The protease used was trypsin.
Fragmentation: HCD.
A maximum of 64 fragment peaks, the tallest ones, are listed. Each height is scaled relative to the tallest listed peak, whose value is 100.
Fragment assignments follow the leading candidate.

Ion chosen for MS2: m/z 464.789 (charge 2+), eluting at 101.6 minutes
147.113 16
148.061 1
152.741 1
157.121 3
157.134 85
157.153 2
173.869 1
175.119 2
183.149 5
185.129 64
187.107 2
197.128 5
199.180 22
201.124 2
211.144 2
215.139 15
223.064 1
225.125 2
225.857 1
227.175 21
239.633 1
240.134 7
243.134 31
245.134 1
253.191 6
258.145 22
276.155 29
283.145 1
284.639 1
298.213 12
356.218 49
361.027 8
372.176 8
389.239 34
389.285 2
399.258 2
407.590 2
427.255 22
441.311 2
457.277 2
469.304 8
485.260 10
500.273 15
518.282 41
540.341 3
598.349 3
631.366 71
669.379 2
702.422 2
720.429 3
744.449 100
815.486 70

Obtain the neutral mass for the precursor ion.
927.563 Da, the result of (m/z minus 1.00728) times 2.

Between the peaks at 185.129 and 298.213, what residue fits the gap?
The residue matching the gap of 113.084 is leucine or isoleucine (L/I), residue mass 113.084.

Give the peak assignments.
y1 147.113
a2 157.134
b2 185.129
internal LL-CO 199.180
internal LE-CO 215.139
internal LE-H2O 225.125
internal LL 227.175
internal LE 243.134
y2-H2O 258.145
y2 276.155
b3 298.213
internal LLE 356.218
internal EIE 372.176
y3 389.239
internal ALLE 427.255
internal LLEI 469.304
internal LEIE 485.260
y4-H2O 500.273
y4 518.282
b5 540.341
y5 631.366
y6 744.449
y7 815.486

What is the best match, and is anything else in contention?
LALLEIEK (99%)

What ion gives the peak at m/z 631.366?
m/z 631.366: y5, the last 5 residues (LEIEK), charge 1+.